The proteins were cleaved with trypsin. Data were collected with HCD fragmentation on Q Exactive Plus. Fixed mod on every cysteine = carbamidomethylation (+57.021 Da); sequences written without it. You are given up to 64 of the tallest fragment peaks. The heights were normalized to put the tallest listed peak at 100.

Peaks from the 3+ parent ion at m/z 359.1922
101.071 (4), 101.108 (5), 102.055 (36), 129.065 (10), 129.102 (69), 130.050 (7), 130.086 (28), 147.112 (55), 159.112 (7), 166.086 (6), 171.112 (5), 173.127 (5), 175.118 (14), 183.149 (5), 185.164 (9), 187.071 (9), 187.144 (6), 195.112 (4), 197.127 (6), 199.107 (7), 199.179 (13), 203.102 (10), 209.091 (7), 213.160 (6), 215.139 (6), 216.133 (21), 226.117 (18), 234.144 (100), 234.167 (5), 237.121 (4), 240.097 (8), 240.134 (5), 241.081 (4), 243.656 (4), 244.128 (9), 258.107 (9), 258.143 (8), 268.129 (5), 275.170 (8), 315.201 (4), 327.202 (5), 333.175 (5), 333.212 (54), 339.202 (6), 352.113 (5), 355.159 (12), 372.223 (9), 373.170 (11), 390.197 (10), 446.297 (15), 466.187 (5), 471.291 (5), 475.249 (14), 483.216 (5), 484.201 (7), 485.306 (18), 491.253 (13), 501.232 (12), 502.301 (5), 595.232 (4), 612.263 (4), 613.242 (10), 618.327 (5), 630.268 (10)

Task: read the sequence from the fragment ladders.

The precursor at m/z 359.1922, charge 3+, has a neutral mass of 1074.555 Da.

y fragments, read from the C-terminus, starting with one water and one proton (19.018):
y1 147.112: +128.094 = K
y2 234.144: +87.032 = S
y3 333.212: +99.068 = V
y4 446.297: +113.085 = L/I
Gap from the last y ion to MH+: 629.27 = residues left unassigned

b series from the N-terminal end, starting value H+ (1.007):
b2 244.128: +243.121 = a gap, perhaps D + K, or G + W, or R + S
b3 373.170: +129.042 = E
b4 501.232: +128.062 = Q
b5 630.268: +129.036 = E

Reading, N- to C-terminus: {243.121}EQELVSK (unresolved stretches are given as masses). Mass does not tell L from I, so L stands for either.

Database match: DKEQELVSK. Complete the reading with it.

DK weighs 243.122, for the gap of 243.121.
Calculated mass 1074.556 Da; observed 1074.555 Da.

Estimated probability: 99%
Annotation:
  147.112 y1
  234.144 y2
  333.212 y3
  446.297 y4
  244.128 b2
  373.170 b3
  501.232 b4
  630.268 b5
  129.102 y1-H2O
  130.086 y1-NH3
  315.201 y3-H2O
  215.139 y4-NH3²⁺
  226.117 b2-H2O
  355.159 b3-H2O
  483.216 b4-H2O
  484.201 b4-NH3
  612.263 b5-H2O
  613.242 b5-NH3
  216.133 a2
  185.164 int(LV-CO)
  213.160 int(LV)
  240.097 int(EQ-H2O)
  240.134 int(KE-H2O)
  258.107 int(EQ)
  258.143 int(KE)
  101.071 imm(Q)
  101.108 imm(K)
  102.055 imm(E)